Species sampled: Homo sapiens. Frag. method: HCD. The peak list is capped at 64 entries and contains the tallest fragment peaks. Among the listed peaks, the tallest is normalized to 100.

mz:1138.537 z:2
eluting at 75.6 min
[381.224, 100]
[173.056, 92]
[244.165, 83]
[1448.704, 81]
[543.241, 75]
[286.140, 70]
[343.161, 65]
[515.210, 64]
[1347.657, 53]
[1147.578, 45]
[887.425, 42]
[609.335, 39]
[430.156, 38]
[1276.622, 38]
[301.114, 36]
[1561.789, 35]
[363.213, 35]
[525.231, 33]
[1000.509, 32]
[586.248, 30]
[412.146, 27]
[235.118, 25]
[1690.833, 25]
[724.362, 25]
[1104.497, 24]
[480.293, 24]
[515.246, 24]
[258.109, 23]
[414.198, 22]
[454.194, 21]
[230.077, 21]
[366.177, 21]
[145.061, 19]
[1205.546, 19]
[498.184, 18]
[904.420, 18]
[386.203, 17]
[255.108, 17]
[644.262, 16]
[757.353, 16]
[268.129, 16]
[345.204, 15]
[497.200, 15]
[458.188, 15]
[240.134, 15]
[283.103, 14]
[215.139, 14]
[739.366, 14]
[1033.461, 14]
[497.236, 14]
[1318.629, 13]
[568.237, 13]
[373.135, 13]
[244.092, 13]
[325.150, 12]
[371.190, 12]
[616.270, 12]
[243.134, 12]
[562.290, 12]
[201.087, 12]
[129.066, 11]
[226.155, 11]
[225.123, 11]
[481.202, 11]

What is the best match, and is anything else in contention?
  [+43.0058]-EIGDGAELTAEFLYDEVHPK: very strong

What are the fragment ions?
y2 +PK 244.165; y3 +H 381.224; y4 +V 480.293; y5 +E 609.335; y6 +D 724.362; y7 +Y 887.425; y8 +L 1000.509; y9 +F 1147.578; y10 +E 1276.622; y11 +A 1347.657; y12 +T 1448.704; y13 +L 1561.789; y14 +E 1690.833; b1 +[+43.0058]-E 173.056; b2 +I 286.140; b3 +G 343.161; b4 +D 458.188; b5 +G 515.210; b6 +A 586.248; y2-18 226.155; y3-18 363.213; b2-18 268.129; b3-18 325.150; b5-18 497.200; b6-18 568.237; a1 145.061; int GA 129.066; int AE 201.087; int LT 215.139; int EL-18 225.123; int GDG 230.077; int HP 235.118; int EL 243.134; int DGA 244.092; int GAE 258.109; int GDGA 301.114; int EVH 366.177; int GAEL 371.190; int DGAE 373.135; int DEVH 481.202

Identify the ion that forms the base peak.
Identity of m/z 381.224: y3 - the last 3 residues (HPK), charge 1+.

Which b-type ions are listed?
b1, b2, b3, b4, b5 and b6.